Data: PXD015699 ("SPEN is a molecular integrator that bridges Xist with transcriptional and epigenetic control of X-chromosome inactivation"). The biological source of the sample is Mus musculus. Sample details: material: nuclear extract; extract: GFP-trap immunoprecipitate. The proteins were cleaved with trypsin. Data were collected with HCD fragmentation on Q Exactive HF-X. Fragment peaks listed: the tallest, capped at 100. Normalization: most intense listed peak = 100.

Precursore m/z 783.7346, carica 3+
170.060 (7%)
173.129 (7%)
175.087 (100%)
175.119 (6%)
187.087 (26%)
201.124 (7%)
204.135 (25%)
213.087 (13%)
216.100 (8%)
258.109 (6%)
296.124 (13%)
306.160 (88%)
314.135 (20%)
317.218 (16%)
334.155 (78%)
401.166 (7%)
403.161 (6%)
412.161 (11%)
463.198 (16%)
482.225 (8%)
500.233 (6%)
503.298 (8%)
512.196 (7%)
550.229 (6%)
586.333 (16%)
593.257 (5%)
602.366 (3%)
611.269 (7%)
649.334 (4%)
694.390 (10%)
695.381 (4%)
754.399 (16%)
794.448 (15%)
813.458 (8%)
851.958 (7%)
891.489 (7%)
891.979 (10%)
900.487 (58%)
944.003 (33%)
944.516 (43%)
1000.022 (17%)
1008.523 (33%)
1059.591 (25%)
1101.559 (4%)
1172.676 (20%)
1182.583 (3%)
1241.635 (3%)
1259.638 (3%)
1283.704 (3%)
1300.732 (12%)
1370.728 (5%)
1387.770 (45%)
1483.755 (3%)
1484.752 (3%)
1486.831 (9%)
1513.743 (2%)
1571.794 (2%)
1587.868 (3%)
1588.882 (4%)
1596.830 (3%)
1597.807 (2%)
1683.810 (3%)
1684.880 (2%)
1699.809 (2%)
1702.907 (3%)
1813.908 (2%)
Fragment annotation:
204.135  y2
317.218  y3
503.298  y4
602.366  y5
1059.591  y9
1172.676  y10
1300.732  y11
1387.770  y12
694.390  y12^2
1486.831  y13
794.448  y14^2
1702.907  y15
851.958  y15^2
900.487  y16^2
944.003  y17^2
1008.523  y18^2
1101.559  y19^2
334.155  b2
463.198  b3
550.229  b4
1283.704  y11-17
891.489  y16-18^2
891.979  y16-17^2
306.160  a2
173.129  TV-28 internal
201.124  TV internal
213.087  PD internal
216.100  SQ internal
296.124  ESP-18 internal
314.135  ESP internal
401.166  SPDT internal
403.161  WES internal
500.233  PDTVS internal
Putative peptide: FWESPDTVSQLDSVRVWLGK, 0.99
PTMs: none; Mass error: +0.8 ppm; Bonds covered: 15 of 19; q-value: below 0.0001; Protein's organism: Mus musculus; Measured neutral mass: 2348.182 Da; Order not shown by the fragments: D12-R15, G19-K20